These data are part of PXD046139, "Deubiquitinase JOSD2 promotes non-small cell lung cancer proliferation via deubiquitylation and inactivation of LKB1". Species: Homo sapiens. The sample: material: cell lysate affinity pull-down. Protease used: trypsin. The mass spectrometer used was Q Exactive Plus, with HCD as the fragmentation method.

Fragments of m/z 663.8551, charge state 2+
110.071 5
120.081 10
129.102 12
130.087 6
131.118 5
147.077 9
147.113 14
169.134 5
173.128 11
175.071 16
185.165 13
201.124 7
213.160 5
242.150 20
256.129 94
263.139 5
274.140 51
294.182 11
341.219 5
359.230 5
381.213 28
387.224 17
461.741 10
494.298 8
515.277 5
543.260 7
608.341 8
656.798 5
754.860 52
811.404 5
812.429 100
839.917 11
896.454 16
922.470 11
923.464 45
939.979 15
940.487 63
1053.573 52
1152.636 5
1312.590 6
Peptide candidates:
1. SSVLQFGNISFK | 0.99
Elemental formula: C61H95N15O18
Calculated mass: 1325.6980 Da
Precursor error: -1.7 ppm
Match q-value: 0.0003
Measured neutral mass: 1325.696 Da
Order taken from the database: F6-G7
Peak assignments: 812.429 [y7], 256.129 [b3-H2O], 940.487 [y8], 1053.573 [y9], 274.140 [b3], 923.464 [y8-NH3], 381.213 [y3], 242.150 [internal-LQ], 387.224 [b4], 175.071 [b2], 147.113 [y1], 185.165 [internal-VL-CO], 129.102 [y1-H2O], 173.128 [internal-IS-CO], 294.182 [y2], 922.470 [y8-H2O], 120.081 [immonium F], 461.741 [y8-H2O^2+], 147.077 [a2], 608.341 [y5], 494.298 [y4], 201.124 [internal-IS], 130.087 [y1-NH3], 341.219 [internal-VLQ], 213.160 [internal-VL], 359.230 [a4], 1152.636 [y10]